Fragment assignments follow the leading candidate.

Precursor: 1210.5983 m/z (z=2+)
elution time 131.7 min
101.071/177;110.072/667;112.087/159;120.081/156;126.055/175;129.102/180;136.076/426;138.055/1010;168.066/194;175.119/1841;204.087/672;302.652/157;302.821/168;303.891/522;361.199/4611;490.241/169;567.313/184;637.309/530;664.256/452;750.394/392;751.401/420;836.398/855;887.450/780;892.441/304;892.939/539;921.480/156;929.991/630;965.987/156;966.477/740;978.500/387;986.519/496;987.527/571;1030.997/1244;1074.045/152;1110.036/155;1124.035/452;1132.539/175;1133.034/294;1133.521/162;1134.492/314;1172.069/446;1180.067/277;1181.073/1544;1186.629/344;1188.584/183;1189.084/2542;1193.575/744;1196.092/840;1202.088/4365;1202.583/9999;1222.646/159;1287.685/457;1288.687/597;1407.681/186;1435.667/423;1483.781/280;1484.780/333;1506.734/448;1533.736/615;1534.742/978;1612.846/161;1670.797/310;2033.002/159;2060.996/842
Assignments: 101.071 = imm(Q), 110.072 = imm(H), 112.087 = imm(R-NH3), 120.081 = imm(F), 136.076 = imm(Y), 175.119 = y1, 361.199 = y2, 490.241 = y3, 637.309 = y4, 664.256 = b6, 750.394 = y5, 887.450 = y6, 892.441 = b16²⁺, 892.939 = b16²⁺+i, 986.519 = y7, 987.527 = y7+i, 1186.629 = y9, 1202.088 = p-NH3²⁺, 1202.583 = p-NH3²⁺+i, 1287.685 = y10, 1288.687 = y10+i, 1483.781 = y12-NH3, 1484.780 = y12-NH3+i, 1533.736 = b14, 1534.742 = b14+i, 1670.797 = b15
Suggested sequence: (-17.03)-QYSSNTQQGRTSIVHLFEWR [99%]
Modified residues: cyclisation to pyroglutamate on the N-terminus; Explained intensity: 62%; Residues whose order the peaks leave open: Q1-T6, Q7-R10, S12-I13

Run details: Sample: Homo sapiens. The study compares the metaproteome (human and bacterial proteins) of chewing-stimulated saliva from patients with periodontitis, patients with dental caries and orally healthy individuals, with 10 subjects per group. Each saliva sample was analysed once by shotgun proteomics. Conditions of this sample: material: stimulated saliva; extract: LysC and trypsin digest; method: nano-LC C18 reversed phase, Q Exactive HF, top12 DDA HCD. Fragmented by HCD.